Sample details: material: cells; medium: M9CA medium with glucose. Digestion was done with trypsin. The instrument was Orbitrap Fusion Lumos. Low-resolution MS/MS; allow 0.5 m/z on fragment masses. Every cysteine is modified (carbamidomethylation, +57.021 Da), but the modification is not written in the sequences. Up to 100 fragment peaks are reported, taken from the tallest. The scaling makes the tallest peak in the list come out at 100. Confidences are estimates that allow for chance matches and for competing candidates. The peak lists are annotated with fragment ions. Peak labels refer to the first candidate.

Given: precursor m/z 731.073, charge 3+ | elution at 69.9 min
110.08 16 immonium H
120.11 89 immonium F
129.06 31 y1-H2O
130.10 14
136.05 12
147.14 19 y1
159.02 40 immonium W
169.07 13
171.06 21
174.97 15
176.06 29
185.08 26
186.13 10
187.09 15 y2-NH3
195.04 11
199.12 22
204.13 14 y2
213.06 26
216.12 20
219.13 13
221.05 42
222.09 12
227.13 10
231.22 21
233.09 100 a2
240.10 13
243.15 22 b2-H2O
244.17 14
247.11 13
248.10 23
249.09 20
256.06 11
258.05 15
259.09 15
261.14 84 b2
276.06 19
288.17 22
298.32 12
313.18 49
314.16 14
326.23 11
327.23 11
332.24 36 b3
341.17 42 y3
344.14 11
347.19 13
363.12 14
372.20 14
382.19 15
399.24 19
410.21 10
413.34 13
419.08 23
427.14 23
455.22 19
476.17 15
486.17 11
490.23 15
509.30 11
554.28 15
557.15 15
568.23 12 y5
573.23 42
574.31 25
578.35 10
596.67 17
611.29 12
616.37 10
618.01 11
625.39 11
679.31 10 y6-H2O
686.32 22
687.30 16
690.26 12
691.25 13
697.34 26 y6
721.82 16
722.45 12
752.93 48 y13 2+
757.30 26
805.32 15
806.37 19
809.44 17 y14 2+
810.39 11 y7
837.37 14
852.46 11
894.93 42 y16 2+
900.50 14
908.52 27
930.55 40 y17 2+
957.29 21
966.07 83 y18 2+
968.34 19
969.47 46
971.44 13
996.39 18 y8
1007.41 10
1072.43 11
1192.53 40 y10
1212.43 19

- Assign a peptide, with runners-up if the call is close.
  LFAAGNLPSKPVWLEQVHGK
Probability: 99%

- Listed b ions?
  b2 and b3.